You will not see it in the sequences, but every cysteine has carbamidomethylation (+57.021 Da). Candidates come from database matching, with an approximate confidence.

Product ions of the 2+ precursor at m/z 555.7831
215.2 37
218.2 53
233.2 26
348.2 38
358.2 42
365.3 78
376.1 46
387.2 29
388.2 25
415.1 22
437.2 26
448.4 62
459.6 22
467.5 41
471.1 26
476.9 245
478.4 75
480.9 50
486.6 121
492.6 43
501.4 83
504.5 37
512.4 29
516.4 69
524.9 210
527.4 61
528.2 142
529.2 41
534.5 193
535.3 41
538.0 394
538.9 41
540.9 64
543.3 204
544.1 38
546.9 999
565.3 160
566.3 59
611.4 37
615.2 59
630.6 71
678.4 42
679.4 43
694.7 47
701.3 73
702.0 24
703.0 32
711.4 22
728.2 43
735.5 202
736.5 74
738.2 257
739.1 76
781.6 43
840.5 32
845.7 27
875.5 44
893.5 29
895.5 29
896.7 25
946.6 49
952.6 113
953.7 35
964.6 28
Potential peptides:
* GTGCGLSLFAK: near certain, 99%
Mods: only the fixed ones
Molecular formula: C48H79N13O15S
Calculated mass: 1109.5539 Da
Error: -2.1 ppm
Cleavages seen: 9 of 10
Protein match: Enoyl-CoA hydratase/isomerase domain-containing protein (Tb11.01.1910, Q383R4)
Organism: Trypanosoma brucei
Observed mass: 1109.552 Da
Residues the ladder does not order: G1-T2
What each peak is: 218.2 (y2); 358.2 (b4-H2O); 365.3 (y3); 376.1 (b4); 415.1 (b5-H2O); 476.9 (y9++); 478.4 (y4); 528.2 (b6-H2O); 529.2 (b6-H2O isotope); 546.9 (parent-H2O++); 565.3 (y5); 566.3 (y5 isotope); 615.2 (b7-H2O); 678.4 (y6); 735.5 (y7); 736.5 (y7 isotope); 875.5 (b9-H2O); 893.5 (b9); 895.5 (y8); 946.6 (b10-H2O); 952.6 (y9); 953.7 (y9 isotope); 964.6 (b10)

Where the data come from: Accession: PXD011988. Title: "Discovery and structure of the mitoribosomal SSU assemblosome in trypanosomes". Sample: Trypanosoma brucei brucei TREU927. Recorded for this sample: strain: TREU927; material: affinity-purified mitoribosomal small subunit assembly intermediate. Cleavage enzyme: trypsin. MS used: LTQ Orbitrap Elite. Fragment m/z values are accurate only to about 0.5.